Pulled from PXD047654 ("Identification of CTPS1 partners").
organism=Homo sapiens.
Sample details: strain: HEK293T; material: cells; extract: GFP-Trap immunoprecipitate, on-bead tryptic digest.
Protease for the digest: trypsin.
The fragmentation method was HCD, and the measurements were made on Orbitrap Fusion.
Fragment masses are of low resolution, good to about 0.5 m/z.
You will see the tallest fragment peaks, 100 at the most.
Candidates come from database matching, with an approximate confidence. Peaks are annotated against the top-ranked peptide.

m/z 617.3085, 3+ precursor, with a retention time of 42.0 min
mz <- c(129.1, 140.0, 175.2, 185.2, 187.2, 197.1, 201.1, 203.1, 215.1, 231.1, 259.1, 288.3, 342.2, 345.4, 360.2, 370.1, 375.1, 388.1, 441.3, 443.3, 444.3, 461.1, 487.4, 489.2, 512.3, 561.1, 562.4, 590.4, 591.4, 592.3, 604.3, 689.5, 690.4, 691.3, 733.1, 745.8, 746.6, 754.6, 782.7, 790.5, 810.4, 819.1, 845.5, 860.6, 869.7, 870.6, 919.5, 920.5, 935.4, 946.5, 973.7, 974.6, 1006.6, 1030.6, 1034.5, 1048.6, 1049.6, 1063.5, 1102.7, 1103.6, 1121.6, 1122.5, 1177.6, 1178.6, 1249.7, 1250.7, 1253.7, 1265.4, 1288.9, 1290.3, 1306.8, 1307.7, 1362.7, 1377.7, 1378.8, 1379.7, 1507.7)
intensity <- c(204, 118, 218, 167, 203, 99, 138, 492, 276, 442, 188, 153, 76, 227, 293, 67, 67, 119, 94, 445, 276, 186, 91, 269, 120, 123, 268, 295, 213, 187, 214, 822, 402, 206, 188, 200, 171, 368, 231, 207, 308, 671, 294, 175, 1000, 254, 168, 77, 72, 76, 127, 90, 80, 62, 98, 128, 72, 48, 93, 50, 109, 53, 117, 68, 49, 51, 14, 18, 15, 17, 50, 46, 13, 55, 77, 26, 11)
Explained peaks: 443.3 (y4), 590.4 (y5 +F), 689.5 (y6 +V), 345.4 (y6^2), 790.5 (y7 +T), 919.5 (y8 +E), 1048.6 (y9 +E), 1177.6 (y10 +E), 1306.8 (y11 +E), 1377.7 (y12 +A), 745.8 (y13^2 +I), 810.4 (y14^2 +E), 231.1 (b2 +TE), 360.2 (b3 +E), 129.1 (y1-H2O), 201.1 (y2-NH3), 1030.6 (y9-H2O), 342.2 (b3-H2O), 203.1 (a2), 690.4 (y6 isotope), 920.5 (y8 isotope), 1049.6 (y9 isotope), 1178.6 (y10 isotope), 1307.7 (y11 isotope)
Interpretation: TEEIAEEEETVFPKAK (confidence 99%)
Modified residues: none; Molecular formula: C81H128N18O31; Precursor error: +2.4 ppm; Intensity explained: 39%; Backbone bonds with an ion: 11 of 15; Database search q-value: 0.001; From protein: Nucleolar RNA helicase 2 (DDX21, Q9NR30); Organism: Homo sapiens; Order not shown by the fragments: T1-E2, P13-K16